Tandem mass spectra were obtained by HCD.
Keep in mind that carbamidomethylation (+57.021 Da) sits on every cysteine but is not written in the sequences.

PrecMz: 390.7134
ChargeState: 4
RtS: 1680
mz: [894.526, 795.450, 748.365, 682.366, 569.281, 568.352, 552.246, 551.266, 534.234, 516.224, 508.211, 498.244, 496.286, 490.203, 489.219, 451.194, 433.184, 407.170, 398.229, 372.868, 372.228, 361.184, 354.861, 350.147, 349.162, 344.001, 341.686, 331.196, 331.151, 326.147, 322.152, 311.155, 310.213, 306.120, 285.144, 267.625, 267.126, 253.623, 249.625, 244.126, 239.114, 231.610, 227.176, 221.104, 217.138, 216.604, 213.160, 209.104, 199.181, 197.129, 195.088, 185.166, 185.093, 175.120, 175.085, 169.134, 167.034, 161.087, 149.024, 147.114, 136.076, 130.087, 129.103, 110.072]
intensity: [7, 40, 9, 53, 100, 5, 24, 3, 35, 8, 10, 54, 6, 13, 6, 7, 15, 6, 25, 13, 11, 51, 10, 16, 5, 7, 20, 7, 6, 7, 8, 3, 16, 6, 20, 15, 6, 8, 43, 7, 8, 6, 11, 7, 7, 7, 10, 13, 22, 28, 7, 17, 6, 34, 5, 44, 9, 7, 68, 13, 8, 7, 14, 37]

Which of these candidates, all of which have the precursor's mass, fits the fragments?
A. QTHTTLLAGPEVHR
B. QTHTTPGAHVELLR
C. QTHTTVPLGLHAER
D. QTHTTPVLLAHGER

D fits best. Match counts for b and y ions: 5 for A, 5 for B, 7 for C and 13 for D.

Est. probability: 0.99
Ion assignments:
mz,ion
569.281,y5
498.244,y4
682.366,y6
361.184,y3
169.134,internal-PV-28
249.625,y4(2+)
795.450,y7
110.072,H immonium
175.120,y1
197.129,internal-PV
398.229,y7(2+)
552.246,b5-17
199.181,internal-LL-28
285.144,y5(2+)
341.686,y6(2+)
185.166,internal-VL-28
350.147,b3-17
310.213,internal-PVL
209.104,internal-AH
227.176,internal-LL
213.160,internal-VL
748.365,b7-17
239.114,internal-TH
195.088,internal-HG
331.196,y9(3+)
451.194,b4-17
221.104,internal-TH-18
894.526,y8
496.286,b9(2+)
349.162,b3-18
175.085,b3-18(2+)